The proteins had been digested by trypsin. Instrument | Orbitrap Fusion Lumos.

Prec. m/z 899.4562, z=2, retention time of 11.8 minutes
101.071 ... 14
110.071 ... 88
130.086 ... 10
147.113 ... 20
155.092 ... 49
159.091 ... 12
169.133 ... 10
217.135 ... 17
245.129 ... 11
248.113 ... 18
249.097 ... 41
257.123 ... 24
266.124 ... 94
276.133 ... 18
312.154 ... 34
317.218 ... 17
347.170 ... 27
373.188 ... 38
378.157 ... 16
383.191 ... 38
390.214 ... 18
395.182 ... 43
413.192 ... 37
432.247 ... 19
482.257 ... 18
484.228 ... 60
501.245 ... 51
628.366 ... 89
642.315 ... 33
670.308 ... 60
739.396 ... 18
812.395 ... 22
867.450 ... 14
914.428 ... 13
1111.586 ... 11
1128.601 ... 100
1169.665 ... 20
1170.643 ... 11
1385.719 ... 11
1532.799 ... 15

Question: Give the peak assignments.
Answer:
101.071 imm. Q
110.071 imm. H
130.086 y1-NH3
147.113 y1
159.091 imm. W
217.135 internal PF-CO
245.129 internal PF
248.113 b2-H2O
249.097 b2-NH3
257.123 internal QQ
266.124 b2
276.133 internal QF
312.154 internal PVD
317.218 y3
347.170 internal QFA
373.188 internal PFQ
383.191 internal PVDA
395.182 b3-H2O
413.192 b3
432.247 y4
482.257 internal PVDAV
484.228 b4
501.245 internal PFQQ
628.366 y6
642.315 a5
670.308 b5
739.396 y7-NH3
867.450 y8-NH3
914.428 b7
1111.586 y10-NH3
1128.601 y10
1385.719 y12
1532.799 y13

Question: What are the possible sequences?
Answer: {"HQFAWPFQQPVDAVK": 0.99}

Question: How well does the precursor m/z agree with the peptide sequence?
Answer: Theoretical m/z = 899.4572, thus error = -1.1 ppm.